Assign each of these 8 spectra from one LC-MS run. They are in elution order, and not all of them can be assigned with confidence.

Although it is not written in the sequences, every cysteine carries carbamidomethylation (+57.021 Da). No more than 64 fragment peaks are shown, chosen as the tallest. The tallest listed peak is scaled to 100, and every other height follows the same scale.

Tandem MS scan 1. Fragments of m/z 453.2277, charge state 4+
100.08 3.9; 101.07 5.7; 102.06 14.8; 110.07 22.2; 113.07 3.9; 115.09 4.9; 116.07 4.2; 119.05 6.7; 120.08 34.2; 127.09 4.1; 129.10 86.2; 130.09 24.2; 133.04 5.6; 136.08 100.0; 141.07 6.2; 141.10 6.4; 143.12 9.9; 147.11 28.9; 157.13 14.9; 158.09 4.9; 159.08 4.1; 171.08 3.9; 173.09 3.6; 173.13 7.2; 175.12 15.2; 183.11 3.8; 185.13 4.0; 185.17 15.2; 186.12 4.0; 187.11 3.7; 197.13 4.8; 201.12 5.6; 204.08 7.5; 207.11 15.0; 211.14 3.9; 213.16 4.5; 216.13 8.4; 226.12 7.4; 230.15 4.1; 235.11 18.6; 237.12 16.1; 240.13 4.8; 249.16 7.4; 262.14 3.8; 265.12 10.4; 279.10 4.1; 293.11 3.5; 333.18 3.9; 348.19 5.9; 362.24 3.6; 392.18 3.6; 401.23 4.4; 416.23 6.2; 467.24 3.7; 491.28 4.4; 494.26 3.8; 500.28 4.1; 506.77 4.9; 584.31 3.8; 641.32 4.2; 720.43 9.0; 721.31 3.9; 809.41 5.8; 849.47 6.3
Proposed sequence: YALYDATYETKESKK
Chance of being right: 0.99
Calculated monoisotopic mass: 1808.8832 Da
What each peak is:
100.08 3.9 [?]; 101.07 5.7 [?]; 102.06 14.8 [imm. E]; 110.07 22.2 [?]; 113.07 3.9 [?]; 115.09 4.9 [?]; 116.07 4.2 [?]; 119.05 6.7 [?]; 120.08 34.2 [?]; 127.09 4.1 [?]; 129.10 86.2 [y1-H2O]; 130.09 24.2 [y1-NH3]; 133.04 5.6 [?]; 136.08 100.0 [imm. Y]; 141.07 6.2 [?]; 141.10 6.4 [?]; 143.12 9.9 [?]; 147.11 28.9 [y1]; 157.13 14.9 [?]; 158.09 4.9 [?]; 159.08 4.1 [?]; 171.08 3.9 [?]; 173.09 3.6 [?]; 173.13 7.2 [?]; 175.12 15.2 [?]; 183.11 3.8 [?]; 185.13 4.0 [?]; 185.17 15.2 [?]; 186.12 4.0 [?]; 187.11 3.7 [?]; 197.13 4.8 [?]; 201.12 5.6 [?]; 204.08 7.5 [?]; 207.11 15.0 [a2]; 211.14 3.9 [?]; 213.16 4.5 [?]; 216.13 8.4 [?]; 226.12 7.4 [?]; 230.15 4.1 [?]; 235.11 18.6 [b2]; 237.12 16.1 [?]; 240.13 4.8 [?]; 249.16 7.4 [?]; 262.14 3.8 [?]; 265.12 10.4 [?]; 279.10 4.1 [?]; 293.11 3.5 [?]; 333.18 3.9 [?]; 348.19 5.9 [b3]; 362.24 3.6 [y3]; 392.18 3.6 [LYD internal]; 401.23 4.4 [?]; 416.23 6.2 [y7-H2O++]; 467.24 3.7 [?]; 491.28 4.4 [y4]; 494.26 3.8 [?]; 500.28 4.1 [?]; 506.77 4.9 [y8++]; 584.31 3.8 [?]; 641.32 4.2 [y11-H2O++]; 720.43 9.0 [y6]; 721.31 3.9 [?]; 809.41 5.8 [?]; 849.47 6.3 [y7]

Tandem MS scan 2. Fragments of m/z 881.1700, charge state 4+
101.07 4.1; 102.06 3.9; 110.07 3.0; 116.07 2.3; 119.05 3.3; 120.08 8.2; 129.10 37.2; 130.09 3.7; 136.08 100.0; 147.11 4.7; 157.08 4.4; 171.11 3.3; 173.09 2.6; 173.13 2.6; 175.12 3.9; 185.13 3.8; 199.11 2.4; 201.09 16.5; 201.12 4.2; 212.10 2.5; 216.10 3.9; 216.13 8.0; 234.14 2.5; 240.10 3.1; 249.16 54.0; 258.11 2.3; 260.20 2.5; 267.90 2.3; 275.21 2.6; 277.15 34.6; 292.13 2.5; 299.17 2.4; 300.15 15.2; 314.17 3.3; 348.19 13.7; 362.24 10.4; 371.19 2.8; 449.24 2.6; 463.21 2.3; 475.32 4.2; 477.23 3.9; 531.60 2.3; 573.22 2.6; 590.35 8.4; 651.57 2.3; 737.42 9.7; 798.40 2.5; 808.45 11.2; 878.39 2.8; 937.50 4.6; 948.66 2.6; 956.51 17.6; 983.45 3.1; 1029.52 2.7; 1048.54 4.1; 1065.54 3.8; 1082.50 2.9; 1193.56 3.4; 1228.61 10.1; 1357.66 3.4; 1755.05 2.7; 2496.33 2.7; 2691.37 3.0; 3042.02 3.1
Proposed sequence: YLAEVACGDDRKQTIDNSQGAYQEAFDISKK via the M+1 peak
Chance of being right: 0.75
Also possible: YLAEVACGDDRKQTIDN[Deamidated]SQGAYQEAFDISKK - 0.05; other - 0.20
What each peak is for the leading candidate:
101.07 4.1 [imm. Q]; 102.06 3.9 [imm. E]; 110.07 3.0 [?]; 116.07 2.3 [?]; 119.05 3.3 [?]; 120.08 8.2 [imm. F]; 129.10 37.2 [y1-H2O]; 130.09 3.7 [y1-NH3]; 136.08 100.0 [imm. Y]; 147.11 4.7 [y1]; 157.08 4.4 [?]; 171.11 3.3 [VA internal]; 173.09 2.6 [AE-CO internal]; 173.13 2.6 [IS-CO internal]; 175.12 3.9 [?]; 185.13 3.8 [LA internal]; 199.11 2.4 [?]; 201.09 16.5 [AE internal]; 201.12 4.2 [IS internal]; 212.10 2.5 [?]; 216.10 3.9 [SQ internal]; 216.13 8.0 [SK internal]; 234.14 2.5 [?]; 240.10 3.1 [QE-H2O internal]; 249.16 54.0 [a2]; 258.11 2.3 [QE internal]; 260.20 2.5 [?]; 267.90 2.3 [?]; 275.21 2.6 [y2]; 277.15 34.6 [b2]; 292.13 2.5 [YQ internal]; 299.17 2.4 [?]; 300.15 15.2 [AEV internal]; 314.17 3.3 [LAE internal]; 348.19 13.7 [b3]; 362.24 10.4 [y3]; 371.19 2.8 [AEVA internal]; 449.24 2.6 [a4]; 463.21 2.3 [?]; 475.32 4.2 [y4]; 477.23 3.9 [b4]; 531.60 2.3 [?]; 573.22 2.6 [?]; 590.35 8.4 [y5]; 651.57 2.3 [?]; 737.42 9.7 [y6]; 798.40 2.5 [?]; 808.45 11.2 [y7]; 878.39 2.8 [?]; 937.50 4.6 [y8]; 948.66 2.6 [?]; 956.51 17.6 [?]; 983.45 3.1 [?]; 1029.52 2.7 [?]; 1048.54 4.1 [y9-NH3]; 1065.54 3.8 [y9]; 1082.50 2.9 [?]; 1193.56 3.4 [?]; 1228.61 10.1 [y10]; 1357.66 3.4 [y24++]; 1755.05 2.7 [?]; 2496.33 2.7 [?]; 2691.37 3.0 [?]; 3042.02 3.1 [?]

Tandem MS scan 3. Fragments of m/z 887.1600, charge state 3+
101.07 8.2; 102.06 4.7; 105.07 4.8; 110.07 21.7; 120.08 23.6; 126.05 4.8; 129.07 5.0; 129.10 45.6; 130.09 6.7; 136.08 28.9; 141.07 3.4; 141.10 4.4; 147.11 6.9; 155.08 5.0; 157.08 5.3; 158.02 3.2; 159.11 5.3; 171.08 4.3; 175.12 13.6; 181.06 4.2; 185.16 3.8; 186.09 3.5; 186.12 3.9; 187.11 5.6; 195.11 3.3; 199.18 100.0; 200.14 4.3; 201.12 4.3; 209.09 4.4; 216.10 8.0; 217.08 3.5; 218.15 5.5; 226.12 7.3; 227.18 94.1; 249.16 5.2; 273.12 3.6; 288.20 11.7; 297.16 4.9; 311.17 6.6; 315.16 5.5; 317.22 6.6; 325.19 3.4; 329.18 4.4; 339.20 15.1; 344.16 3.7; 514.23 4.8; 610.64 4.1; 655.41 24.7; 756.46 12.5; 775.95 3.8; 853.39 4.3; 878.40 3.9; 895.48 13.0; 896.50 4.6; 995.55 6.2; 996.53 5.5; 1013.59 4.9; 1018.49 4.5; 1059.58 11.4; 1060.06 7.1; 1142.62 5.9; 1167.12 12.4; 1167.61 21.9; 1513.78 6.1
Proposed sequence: LLVSQGASIYIENKEEKTPLQVAK via the M+1 peak
Chance of being right: 0.55
Also possible: LLVSQ[Deamidated]GASIYIENKEEKTPLQVAK - 0.35
What each peak is for the leading candidate:
101.07 8.2 [imm. Q]; 102.06 4.7 [imm. E]; 105.07 4.8 [?]; 110.07 21.7 [?]; 120.08 23.6 [?]; 126.05 4.8 [?]; 129.07 5.0 [GA internal]; 129.10 45.6 [y1-H2O]; 130.09 6.7 [y1-NH3]; 136.08 28.9 [imm. Y]; 141.07 3.4 [?]; 141.10 4.4 [?]; 147.11 6.9 [y1]; 155.08 5.0 [?]; 157.08 5.3 [?]; 158.02 3.2 [?]; 159.11 5.3 [y3++]; 171.08 4.3 [?]; 175.12 13.6 [?]; 181.06 4.2 [?]; 185.16 3.8 [?]; 186.09 3.5 [QG internal]; 186.12 3.9 [?]; 187.11 5.6 [VS internal]; 195.11 3.3 [?]; 199.18 100.0 [a2]; 200.14 4.3 [y2-H2O]; 201.12 4.3 [y2-NH3]; 209.09 4.4 [?]; 216.10 8.0 [SQ internal]; 217.08 3.5 [?]; 218.15 5.5 [y2]; 226.12 7.3 [?]; 227.18 94.1 [b2]; 249.16 5.2 [?]; 273.12 3.6 [SQG internal]; 288.20 11.7 [?]; 297.16 4.9 [VSQ-H2O internal]; 311.17 6.6 [?]; 315.16 5.5 [VSQ internal]; 317.22 6.6 [y3]; 325.19 3.4 [?]; 329.18 4.4 [GASI internal]; 339.20 15.1 [PLQ internal]; 344.16 3.7 [SQGA internal]; 514.23 4.8 [?]; 610.64 4.1 [?]; 655.41 24.7 [y6]; 756.46 12.5 [y7]; 775.95 3.8 [?]; 853.39 4.3 [?]; 878.40 3.9 [?]; 895.48 13.0 [y15++]; 896.50 4.6 [?]; 995.55 6.2 [y17++]; 996.53 5.5 [?]; 1013.59 4.9 [y9]; 1018.49 4.5 [?]; 1059.58 11.4 [y19++]; 1060.06 7.1 [?]; 1142.62 5.9 [?]; 1167.12 12.4 [y21++]; 1167.61 21.9 [?]; 1513.78 6.1 [?]

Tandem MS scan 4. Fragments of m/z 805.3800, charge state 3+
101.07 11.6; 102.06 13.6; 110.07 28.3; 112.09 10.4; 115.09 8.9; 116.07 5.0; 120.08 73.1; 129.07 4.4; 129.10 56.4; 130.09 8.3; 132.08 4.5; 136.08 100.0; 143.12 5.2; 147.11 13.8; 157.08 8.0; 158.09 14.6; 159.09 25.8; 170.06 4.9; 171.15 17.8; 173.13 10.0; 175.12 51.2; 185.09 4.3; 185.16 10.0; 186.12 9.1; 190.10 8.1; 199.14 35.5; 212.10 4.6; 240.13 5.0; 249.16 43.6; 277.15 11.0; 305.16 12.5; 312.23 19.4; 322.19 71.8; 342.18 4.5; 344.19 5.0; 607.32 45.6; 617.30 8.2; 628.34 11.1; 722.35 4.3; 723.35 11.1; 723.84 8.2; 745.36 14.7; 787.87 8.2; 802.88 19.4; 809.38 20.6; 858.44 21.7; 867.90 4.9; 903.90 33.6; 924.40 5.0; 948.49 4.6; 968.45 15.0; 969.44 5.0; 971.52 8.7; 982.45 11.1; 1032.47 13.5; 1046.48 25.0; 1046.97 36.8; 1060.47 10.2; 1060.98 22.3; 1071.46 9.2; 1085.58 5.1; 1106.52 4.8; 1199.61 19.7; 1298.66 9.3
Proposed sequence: YIYNREEFARFDSDVGEFR via the M+1 peak
Chance of being right: 0.90
Calculated monoisotopic mass: 2412.1135 Da
What each peak is:
101.07 11.6 [?]; 102.06 13.6 [imm. E]; 110.07 28.3 [?]; 112.09 10.4 [imm. R-NH3]; 115.09 8.9 [?]; 116.07 5.0 [?]; 120.08 73.1 [imm. F]; 129.07 4.4 [?]; 129.10 56.4 [?]; 130.09 8.3 [?]; 132.08 4.5 [?]; 136.08 100.0 [imm. Y]; 143.12 5.2 [?]; 147.11 13.8 [?]; 157.08 8.0 [?]; 158.09 14.6 [y1-NH3]; 159.09 25.8 [?]; 170.06 4.9 [?]; 171.15 17.8 [?]; 173.13 10.0 [?]; 175.12 51.2 [y1]; 185.09 4.3 [?]; 185.16 10.0 [?]; 186.12 9.1 [?]; 190.10 8.1 [?]; 199.14 35.5 [?]; 212.10 4.6 [?]; 240.13 5.0 [?]; 249.16 43.6 [a2]; 277.15 11.0 [b2]; 305.16 12.5 [y2-NH3]; 312.23 19.4 [?]; 322.19 71.8 [y2]; 342.18 4.5 [?]; 344.19 5.0 [?]; 607.32 45.6 [y5]; 617.30 8.2 [?]; 628.34 11.1 [?]; 722.35 4.3 [y6]; 723.35 11.1 [y12++]; 723.84 8.2 [?]; 745.36 14.7 [b11++]; 787.87 8.2 [y13++]; 802.88 19.4 [b12++]; 809.38 20.6 [y7]; 858.44 21.7 [?]; 867.90 4.9 [?]; 903.90 33.6 [b14++]; 924.40 5.0 [y8]; 948.49 4.6 [?]; 968.45 15.0 [b7]; 969.44 5.0 [?]; 971.52 8.7 [?]; 982.45 11.1 [?]; 1032.47 13.5 [?]; 1046.48 25.0 [b17++]; 1046.97 36.8 [b17++ 13C]; 1060.47 10.2 [y17-NH3++]; 1060.98 22.3 [y17-NH3++ 13C]; 1071.46 9.2 [y9]; 1085.58 5.1 [?]; 1106.52 4.8 [?]; 1199.61 19.7 [?]; 1298.66 9.3 [?]

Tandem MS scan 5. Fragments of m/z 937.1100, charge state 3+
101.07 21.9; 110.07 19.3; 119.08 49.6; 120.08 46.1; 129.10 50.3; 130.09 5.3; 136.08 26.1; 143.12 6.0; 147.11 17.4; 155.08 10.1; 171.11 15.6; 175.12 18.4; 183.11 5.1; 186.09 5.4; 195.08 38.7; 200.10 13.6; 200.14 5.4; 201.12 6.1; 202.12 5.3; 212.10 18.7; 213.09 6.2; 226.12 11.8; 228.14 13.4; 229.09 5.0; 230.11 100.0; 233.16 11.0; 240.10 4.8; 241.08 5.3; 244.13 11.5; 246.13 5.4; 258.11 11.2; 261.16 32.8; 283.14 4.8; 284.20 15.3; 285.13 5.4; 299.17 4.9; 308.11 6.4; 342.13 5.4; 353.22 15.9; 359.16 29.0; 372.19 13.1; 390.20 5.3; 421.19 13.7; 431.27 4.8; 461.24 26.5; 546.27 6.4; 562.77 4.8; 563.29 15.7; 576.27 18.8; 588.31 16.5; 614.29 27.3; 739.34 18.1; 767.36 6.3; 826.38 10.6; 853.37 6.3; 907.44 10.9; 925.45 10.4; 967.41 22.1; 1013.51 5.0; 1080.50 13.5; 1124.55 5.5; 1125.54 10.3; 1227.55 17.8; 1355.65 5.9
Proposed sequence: TQEPTQQHFSVAQVFLNNYDAENK via the M+1 peak
Chance of being right: 0.35
Also possible: TQEPTQQHFSVAQ[Deamidated]VFLNNYDAENK - 0.25; TQEPTQQ[Deamidated]HFSVAQVFLNNYDAENK - 0.15; TQEPTQ[Deamidated]QHFSVAQVFLNNYDAENK - 0.10
What each peak is for the leading candidate:
101.07 21.9 [imm. Q]; 110.07 19.3 [imm. H]; 119.08 49.6 [?]; 120.08 46.1 [imm. F]; 129.10 50.3 [y1-H2O]; 130.09 5.3 [y1-NH3]; 136.08 26.1 [imm. Y]; 143.12 6.0 [VA-CO internal]; 147.11 17.4 [y1]; 155.08 10.1 [?]; 171.11 15.6 [VA internal]; 175.12 18.4 [?]; 183.11 5.1 [?]; 186.09 5.4 [?]; 195.08 38.7 [?]; 200.10 13.6 [AQ internal]; 200.14 5.4 [QV-CO internal]; 201.12 6.1 [?]; 202.12 5.3 [a2]; 212.10 18.7 [b2-H2O]; 213.09 6.2 [b2-NH3]; 226.12 11.8 [?]; 228.14 13.4 [QV internal]; 229.09 5.0 [NN internal]; 230.11 100.0 [b2]; 233.16 11.0 [?]; 240.10 4.8 [QE-H2O internal]; 241.08 5.3 [?]; 244.13 11.5 [y2-NH3]; 246.13 5.4 [?]; 258.11 11.2 [QE internal]; 261.16 32.8 [y2]; 283.14 4.8 [?]; 284.20 15.3 [?]; 285.13 5.4 [HF internal]; 299.17 4.9 [VAQ internal]; 308.11 6.4 [?]; 342.13 5.4 [b3-NH3]; 353.22 15.9 [?]; 359.16 29.0 [b3]; 372.19 13.1 [y3-H2O]; 390.20 5.3 [y3]; 421.19 13.7 [?]; 431.27 4.8 [?]; 461.24 26.5 [y4]; 546.27 6.4 [?]; 562.77 4.8 [?]; 563.29 15.7 [?]; 576.27 18.8 [y5]; 588.31 16.5 [?]; 614.29 27.3 [y10++]; 739.34 18.1 [y6]; 767.36 6.3 [?]; 826.38 10.6 [?]; 853.37 6.3 [y7]; 907.44 10.9 [?]; 925.45 10.4 [?]; 967.41 22.1 [y8]; 1013.51 5.0 [?]; 1080.50 13.5 [y9]; 1124.55 5.5 [?]; 1125.54 10.3 [?]; 1227.55 17.8 [y10]; 1355.65 5.9 [?]

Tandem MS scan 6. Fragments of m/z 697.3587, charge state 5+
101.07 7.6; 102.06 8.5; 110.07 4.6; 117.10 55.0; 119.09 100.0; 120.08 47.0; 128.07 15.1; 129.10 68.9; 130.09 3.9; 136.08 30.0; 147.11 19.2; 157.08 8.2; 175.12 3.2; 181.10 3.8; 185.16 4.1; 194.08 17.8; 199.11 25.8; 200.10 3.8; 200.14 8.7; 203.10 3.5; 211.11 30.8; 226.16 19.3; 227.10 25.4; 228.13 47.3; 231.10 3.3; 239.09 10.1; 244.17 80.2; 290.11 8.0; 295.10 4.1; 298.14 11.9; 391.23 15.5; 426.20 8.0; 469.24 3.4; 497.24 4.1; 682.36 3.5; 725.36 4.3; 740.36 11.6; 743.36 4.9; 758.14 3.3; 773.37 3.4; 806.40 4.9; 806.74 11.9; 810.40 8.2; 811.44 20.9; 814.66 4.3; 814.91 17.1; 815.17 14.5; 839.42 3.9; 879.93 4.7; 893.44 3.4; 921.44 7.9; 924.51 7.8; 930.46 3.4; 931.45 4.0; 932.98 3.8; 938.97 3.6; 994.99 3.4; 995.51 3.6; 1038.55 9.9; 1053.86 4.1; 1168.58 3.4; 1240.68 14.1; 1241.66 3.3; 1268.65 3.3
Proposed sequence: VQPEAQAKVDVFREDLCTKTENLLGSYFPK
Chance of being right: 0.90
Calculated monoisotopic mass: 3481.7552 Da
What each peak is:
101.07 7.6 [imm. Q]; 102.06 8.5 [imm. E]; 110.07 4.6 [?]; 117.10 55.0 [?]; 119.09 100.0 [?]; 120.08 47.0 [imm. F]; 128.07 15.1 [?]; 129.10 68.9 [y1-H2O]; 130.09 3.9 [y1-NH3]; 136.08 30.0 [imm. Y]; 147.11 19.2 [y1]; 157.08 8.2 [?]; 175.12 3.2 [?]; 181.10 3.8 [?]; 185.16 4.1 [?]; 194.08 17.8 [?]; 199.11 25.8 [?]; 200.10 3.8 [?]; 200.14 8.7 [a2]; 203.10 3.5 [?]; 211.11 30.8 [b2-NH3]; 226.16 19.3 [y2-H2O]; 227.10 25.4 [?]; 228.13 47.3 [b2]; 231.10 3.3 [?]; 239.09 10.1 [?]; 244.17 80.2 [y2]; 290.11 8.0 [?]; 295.10 4.1 [?]; 298.14 11.9 [PEA internal]; 391.23 15.5 [y3]; 426.20 8.0 [QPEA internal]; 469.24 3.4 [?]; 497.24 4.1 [PEAQA internal]; 682.36 3.5 [?]; 725.36 4.3 [?]; 740.36 11.6 [?]; 743.36 4.9 [?]; 758.14 3.3 [?]; 773.37 3.4 [?]; 806.40 4.9 [y20+++]; 806.74 11.9 [y20+++ 13C]; 810.40 8.2 [?]; 811.44 20.9 [y7]; 814.66 4.3 [?]; 814.91 17.1 [?]; 815.17 14.5 [?]; 839.42 3.9 [?]; 879.93 4.7 [?]; 893.44 3.4 [?]; 921.44 7.9 [?]; 924.51 7.8 [y8]; 930.46 3.4 [?]; 931.45 4.0 [?]; 932.98 3.8 [?]; 938.97 3.6 [?]; 994.99 3.4 [?]; 995.51 3.6 [?]; 1038.55 9.9 [y9]; 1053.86 4.1 [?]; 1168.58 3.4 [?]; 1240.68 14.1 [?]; 1241.66 3.3 [?]; 1268.65 3.3 [y11]

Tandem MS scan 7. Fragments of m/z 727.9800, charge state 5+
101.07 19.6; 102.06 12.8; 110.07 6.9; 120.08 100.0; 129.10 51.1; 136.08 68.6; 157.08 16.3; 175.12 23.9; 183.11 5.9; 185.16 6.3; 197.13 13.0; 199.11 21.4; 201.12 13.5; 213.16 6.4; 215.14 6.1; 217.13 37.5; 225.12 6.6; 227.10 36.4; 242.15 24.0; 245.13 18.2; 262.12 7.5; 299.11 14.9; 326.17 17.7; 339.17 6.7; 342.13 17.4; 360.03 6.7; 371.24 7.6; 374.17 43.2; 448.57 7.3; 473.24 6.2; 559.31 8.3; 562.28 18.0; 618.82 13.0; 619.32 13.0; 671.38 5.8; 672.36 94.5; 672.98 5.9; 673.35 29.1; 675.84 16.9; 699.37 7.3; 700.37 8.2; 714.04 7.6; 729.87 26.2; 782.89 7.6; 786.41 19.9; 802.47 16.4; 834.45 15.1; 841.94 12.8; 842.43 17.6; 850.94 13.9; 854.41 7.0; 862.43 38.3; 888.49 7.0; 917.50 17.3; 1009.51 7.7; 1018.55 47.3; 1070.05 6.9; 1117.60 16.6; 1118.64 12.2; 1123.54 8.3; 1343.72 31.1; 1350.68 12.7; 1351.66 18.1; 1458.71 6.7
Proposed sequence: LTRPGSSYFNLNPFEVLQ[Deamidated]IDPEVTDEEIKKR
Chance of being right: 0.55
Also possible: LTRPGSSYFNLNPFEVLQIDPEVTDEEIKKR via the M+1 peak - 0.40
What each peak is for the leading candidate:
101.07 19.6 [?]; 102.06 12.8 [imm. E]; 110.07 6.9 [?]; 120.08 100.0 [imm. F]; 129.10 51.1 [?]; 136.08 68.6 [imm. Y]; 157.08 16.3 [?]; 175.12 23.9 [y1]; 183.11 5.9 [VT-H2O internal]; 185.16 6.3 [VL-CO internal]; 197.13 13.0 [b2-H2O]; 199.11 21.4 [PE-CO internal]; 201.12 13.5 [VT internal]; 213.16 6.4 [VL internal]; 215.14 6.1 [b2]; 217.13 37.5 [PF-CO internal]; 225.12 6.6 [?]; 227.10 36.4 [PE internal]; 242.15 24.0 [?]; 245.13 18.2 [PF internal]; 262.12 7.5 [FN internal]; 299.11 14.9 [?]; 326.17 17.7 [IDP internal]; 339.17 6.7 [?]; 342.13 17.4 [DPE internal]; 360.03 6.7 [?]; 371.24 7.6 [b3]; 374.17 43.2 [PFE internal]; 448.57 7.3 [y11+++]; 473.24 6.2 [PFEV internal]; 559.31 8.3 [y9++]; 562.28 18.0 [b10++]; 618.82 13.0 [b11++]; 619.32 13.0 [b11++ 13C]; 671.38 5.8 [a7]; 672.36 94.5 [y11++]; 672.98 5.9 [?]; 673.35 29.1 [?]; 675.84 16.9 [b12++]; 699.37 7.3 [b7]; 700.37 8.2 [?]; 714.04 7.6 [?]; 729.87 26.2 [y12++]; 782.89 7.6 [?]; 786.41 19.9 [y13++]; 802.47 16.4 [y6]; 834.45 15.1 [a8]; 841.94 12.8 [y14-H2O++]; 842.43 17.6 [y14-NH3++]; 850.94 13.9 [y14++]; 854.41 7.0 [?]; 862.43 38.3 [b8]; 888.49 7.0 [?]; 917.50 17.3 [y7]; 1009.51 7.7 [b9]; 1018.55 47.3 [y8]; 1070.05 6.9 [?]; 1117.60 16.6 [y9]; 1118.64 12.2 [?]; 1123.54 8.3 [b10]; 1343.72 31.1 [y11]; 1350.68 12.7 [b12]; 1351.66 18.1 [b24-NH3++]; 1458.71 6.7 [?]

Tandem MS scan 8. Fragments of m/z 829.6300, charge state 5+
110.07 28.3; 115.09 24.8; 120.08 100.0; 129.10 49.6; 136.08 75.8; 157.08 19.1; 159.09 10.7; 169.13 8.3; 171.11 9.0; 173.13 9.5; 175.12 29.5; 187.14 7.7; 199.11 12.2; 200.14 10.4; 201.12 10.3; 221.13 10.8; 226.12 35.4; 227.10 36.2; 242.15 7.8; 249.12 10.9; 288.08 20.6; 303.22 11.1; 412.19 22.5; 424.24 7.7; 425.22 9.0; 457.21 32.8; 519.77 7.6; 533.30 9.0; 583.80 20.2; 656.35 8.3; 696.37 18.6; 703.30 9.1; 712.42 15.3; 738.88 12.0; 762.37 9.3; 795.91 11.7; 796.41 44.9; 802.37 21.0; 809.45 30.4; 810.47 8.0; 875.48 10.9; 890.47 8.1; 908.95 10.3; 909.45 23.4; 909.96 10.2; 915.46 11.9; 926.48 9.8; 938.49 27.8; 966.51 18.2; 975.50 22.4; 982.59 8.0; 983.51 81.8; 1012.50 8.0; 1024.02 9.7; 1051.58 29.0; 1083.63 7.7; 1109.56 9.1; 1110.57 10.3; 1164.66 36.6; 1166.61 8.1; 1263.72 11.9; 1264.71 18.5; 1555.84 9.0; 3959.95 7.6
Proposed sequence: RKGEQIYYAGPVNNPEFTIPQGEYQVLLELYTEKR via the M+1 peak
Chance of being right: 0.80
Also possible: RKGEQIYYAGPVNN[Deamidated]PEFTIPQGEYQVLLELYTEKR - 0.05
What each peak is for the leading candidate:
110.07 28.3 [?]; 115.09 24.8 [?]; 120.08 100.0 [imm. F]; 129.10 49.6 [?]; 136.08 75.8 [imm. Y]; 157.08 19.1 [?]; 159.09 10.7 [?]; 169.13 8.3 [?]; 171.11 9.0 [?]; 173.13 9.5 [?]; 175.12 29.5 [y1]; 187.14 7.7 [?]; 199.11 12.2 [PE-CO internal]; 200.14 10.4 [?]; 201.12 10.3 [?]; 221.13 10.8 [FT-CO internal]; 226.12 35.4 [PQ internal]; 227.10 36.2 [PE internal]; 242.15 7.8 [QI internal]; 249.12 10.9 [FT internal]; 288.08 20.6 [?]; 303.22 11.1 [y2]; 412.19 22.5 [PQGE internal]; 424.24 7.7 [?]; 425.22 9.0 [PVNN internal]; 457.21 32.8 [?]; 519.77 7.6 [b8++]; 533.30 9.0 [y4]; 583.80 20.2 [b10++]; 656.35 8.3 [?]; 696.37 18.6 [y5]; 703.30 9.1 [PQGEYQ internal]; 712.42 15.3 [b6]; 738.88 12.0 [b13++]; 762.37 9.3 [?]; 795.91 11.7 [b14++]; 796.41 44.9 [b14++ 13C]; 802.37 21.0 [?]; 809.45 30.4 [y6]; 810.47 8.0 [?]; 875.48 10.9 [b7]; 890.47 8.1 [?]; 908.95 10.3 [b16++]; 909.45 23.4 [b16++ 13C]; 909.96 10.2 [?]; 915.46 11.9 [?]; 926.48 9.8 [y15-NH3++]; 938.49 27.8 [y7]; 966.51 18.2 [?]; 975.50 22.4 [?]; 982.59 8.0 [?]; 983.51 81.8 [y16++]; 1012.50 8.0 [?]; 1024.02 9.7 [b18-H2O++]; 1051.58 29.0 [y8]; 1083.63 7.7 [?]; 1109.56 9.1 [b9]; 1110.57 10.3 [?]; 1164.66 36.6 [y9]; 1166.61 8.1 [b10]; 1263.72 11.9 [y10]; 1264.71 18.5 [?]; 1555.84 9.0 [?]; 3959.95 7.6 [?]

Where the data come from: The sample was taken from Homo sapiens. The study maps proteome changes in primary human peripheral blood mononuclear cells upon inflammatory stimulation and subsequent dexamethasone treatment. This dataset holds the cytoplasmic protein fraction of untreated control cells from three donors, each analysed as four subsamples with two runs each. Recorded for this sample: material: peripheral blood mononuclear cells; treatment: untreated control; extract: cytoplasmic proteins; method: LC-MS/MS, Q Exactive. The sample was digested using trypsin. How were the ions fragmented? By HCD.